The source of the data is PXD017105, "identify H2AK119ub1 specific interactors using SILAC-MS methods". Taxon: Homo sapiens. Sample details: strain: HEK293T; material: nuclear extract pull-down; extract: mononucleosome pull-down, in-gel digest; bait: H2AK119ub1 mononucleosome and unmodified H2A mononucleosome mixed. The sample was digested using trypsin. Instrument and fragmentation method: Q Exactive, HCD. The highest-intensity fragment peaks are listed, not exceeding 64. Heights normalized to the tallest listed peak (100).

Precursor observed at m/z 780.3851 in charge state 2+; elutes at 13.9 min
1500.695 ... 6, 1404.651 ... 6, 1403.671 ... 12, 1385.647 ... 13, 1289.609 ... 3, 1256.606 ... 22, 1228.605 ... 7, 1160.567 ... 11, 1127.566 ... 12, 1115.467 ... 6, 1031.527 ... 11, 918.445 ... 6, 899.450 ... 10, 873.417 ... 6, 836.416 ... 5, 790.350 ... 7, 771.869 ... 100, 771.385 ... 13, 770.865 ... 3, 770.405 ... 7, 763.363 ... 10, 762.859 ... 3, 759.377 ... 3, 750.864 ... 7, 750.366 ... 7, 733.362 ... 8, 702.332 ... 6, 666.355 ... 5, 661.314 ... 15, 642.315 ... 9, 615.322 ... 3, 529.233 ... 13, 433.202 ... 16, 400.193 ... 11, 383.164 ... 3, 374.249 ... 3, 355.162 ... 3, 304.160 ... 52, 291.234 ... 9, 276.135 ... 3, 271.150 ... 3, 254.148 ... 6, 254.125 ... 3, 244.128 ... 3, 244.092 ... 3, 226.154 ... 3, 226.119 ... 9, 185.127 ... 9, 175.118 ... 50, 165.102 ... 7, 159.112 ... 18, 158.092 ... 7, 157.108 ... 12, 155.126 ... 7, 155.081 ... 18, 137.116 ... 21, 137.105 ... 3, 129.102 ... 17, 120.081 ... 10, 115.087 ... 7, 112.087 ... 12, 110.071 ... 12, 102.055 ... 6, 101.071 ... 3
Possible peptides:
- RNEELKEVEEER	almost certain
Chemical formula: C63H106N20O26 | Calculated monoisotopic mass: 1558.7587 Da | Precursor error: -2.0 ppm | Share of listed intensity explained: 65% | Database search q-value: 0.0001 | From protein: DNA repair protein RAD50 (RAD50, Q92878) | Position in protein: 1027-1038 | Protein's organism: Homo sapiens | Neutral mass: 1558.756 Da | Stretches of unproven order: V8-E9
Peak labels:
102.055: imm(E)
112.087: imm(R-NH3)
157.108: y1-H2O
158.092: y1-NH3
175.118: y1
244.092: internal NE
254.125: b2-NH3
271.150: b2
304.160: y2
383.164: b3-NH3
400.193: b3
433.202: y3
529.233: b4
642.315: b5
661.314: y5
702.332: y11^2
770.405: b6
771.385: precursor-H2O^2
771.869: precursor-NH3^2
790.350: y6
899.450: b7
918.445: y7
1031.527: y8
1127.566: b9
1160.567: y9
1228.605: a10
1256.606: b10
1289.609: y10
1385.647: b11
1403.671: y11